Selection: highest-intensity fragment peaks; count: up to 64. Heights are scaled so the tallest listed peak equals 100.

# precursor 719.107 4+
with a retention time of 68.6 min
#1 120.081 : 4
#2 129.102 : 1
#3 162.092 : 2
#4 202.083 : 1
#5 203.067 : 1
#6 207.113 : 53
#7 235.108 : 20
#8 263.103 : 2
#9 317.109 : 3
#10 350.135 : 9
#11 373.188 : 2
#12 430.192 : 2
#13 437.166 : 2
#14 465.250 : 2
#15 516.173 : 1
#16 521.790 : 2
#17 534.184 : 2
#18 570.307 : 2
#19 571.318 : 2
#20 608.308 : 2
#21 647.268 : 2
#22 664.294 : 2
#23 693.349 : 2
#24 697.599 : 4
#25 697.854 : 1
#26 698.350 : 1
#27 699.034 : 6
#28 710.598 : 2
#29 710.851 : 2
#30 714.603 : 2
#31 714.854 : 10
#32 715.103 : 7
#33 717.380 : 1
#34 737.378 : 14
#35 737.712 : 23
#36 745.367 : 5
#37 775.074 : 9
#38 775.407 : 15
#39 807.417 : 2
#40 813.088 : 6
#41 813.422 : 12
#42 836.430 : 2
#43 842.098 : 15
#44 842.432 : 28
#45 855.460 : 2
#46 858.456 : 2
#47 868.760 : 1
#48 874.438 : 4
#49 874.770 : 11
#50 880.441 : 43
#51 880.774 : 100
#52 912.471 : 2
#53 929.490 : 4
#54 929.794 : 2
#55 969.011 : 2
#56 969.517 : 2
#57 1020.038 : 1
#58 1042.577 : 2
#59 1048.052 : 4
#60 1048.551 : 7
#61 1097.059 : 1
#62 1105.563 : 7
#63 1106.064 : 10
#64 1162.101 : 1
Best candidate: SFDSNLDGTLDFKEYVIALHMTTAGK [confident, 99%]
Mods: none
Molecular formula: C128H197N31O42S
Protein: Recoverin (RCVRN, P35243)
Observed mass: 2872.399 Da
Order taken from the database: S1-F2, G8-T9, F12-K13, E14-Y15, M21-K26
Peak annotations: 120.081 Imm-F; 129.102 y1-H2O; 202.083 int SN; 203.067 int DS; 207.113 a2; 235.108 b2; 263.103 int FD; 317.109 int DSN; 350.135 b3; 373.188 y7^2; 430.192 int DSNL; 437.166 b4; 465.250 y9^2; 521.790 y10^2; 534.184 b5-NH3; 570.307 y15^3; 571.318 y11^2; 608.308 y6; 647.268 b6-NH3; 664.294 b6; 699.034 y19^3; 714.603 p-H2O^4; 714.854 p-NH3^4; 715.103 p-NH3^4+i; 717.380 y13^2; 737.378 y20^3; 737.712 y20^3+i; 745.367 y7; 775.074 y21^3; 775.407 y21^3+i; 813.088 y22^3; 813.422 y22^3+i; 842.098 y23^3; 842.432 y23^3+i; 858.456 y8; 880.441 y24^3; 880.774 y24^3+i; 912.471 y16^2; 929.490 y9; 969.011 y17^2; 969.517 y17^2+i; 1042.577 y10; 1048.052 y19^2; 1048.551 y19^2+i; 1097.059 y20-NH3^2; 1105.563 y20^2; 1106.064 y20^2+i; 1162.101 y21^2

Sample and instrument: organism=Homo sapiens. Peptides were generated by digestion with trypsin. Fragmentation | HCD.